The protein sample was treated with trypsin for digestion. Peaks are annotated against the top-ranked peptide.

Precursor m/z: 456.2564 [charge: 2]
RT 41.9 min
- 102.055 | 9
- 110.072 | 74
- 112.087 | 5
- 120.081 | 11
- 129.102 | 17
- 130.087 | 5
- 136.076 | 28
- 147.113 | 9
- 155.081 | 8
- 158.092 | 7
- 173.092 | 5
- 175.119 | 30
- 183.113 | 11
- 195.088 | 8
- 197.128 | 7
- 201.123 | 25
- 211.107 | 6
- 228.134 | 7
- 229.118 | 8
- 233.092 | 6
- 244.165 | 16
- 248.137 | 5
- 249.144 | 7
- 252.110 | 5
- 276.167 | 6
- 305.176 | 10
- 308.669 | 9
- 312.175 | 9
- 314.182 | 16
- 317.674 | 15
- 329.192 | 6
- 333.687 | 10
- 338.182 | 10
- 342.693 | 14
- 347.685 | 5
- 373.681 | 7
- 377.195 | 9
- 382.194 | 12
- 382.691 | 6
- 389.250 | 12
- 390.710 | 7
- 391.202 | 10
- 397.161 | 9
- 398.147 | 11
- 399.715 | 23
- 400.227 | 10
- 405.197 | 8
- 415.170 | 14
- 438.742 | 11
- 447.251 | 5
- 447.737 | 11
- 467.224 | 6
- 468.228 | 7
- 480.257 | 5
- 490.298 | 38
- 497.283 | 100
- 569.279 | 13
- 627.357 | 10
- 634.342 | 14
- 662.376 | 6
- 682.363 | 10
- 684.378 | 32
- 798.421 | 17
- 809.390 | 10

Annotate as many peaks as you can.
Imm-H 110.07, Imm-R-NH3 112.09, y1-NH3 158.09, y1 175.12, internal GH 195.09, b2-NH3 211.11, b2 228.13, y2 276.17, y5-H2O++ 305.18, y5++ 314.18, y6-H2O++ 333.69, y6++ 342.69, y3 389.25, y7-H2O++ 390.71, y7-NH3++ 391.20, y7++ 399.72, precursor-H2O++ 447.25, y4 490.30, y5 627.36, y6 684.38, y7 798.42

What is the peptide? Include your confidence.
1) LNGHTLTR: firm

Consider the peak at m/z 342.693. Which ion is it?
The ion y6++ accounts for m/z 342.693: the last 6 residues (GHTLTR), charge 2+.

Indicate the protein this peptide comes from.
Mitochondrial proton/calcium exchanger protein (Letm1, Q9Z2I0), residues 185 to 192.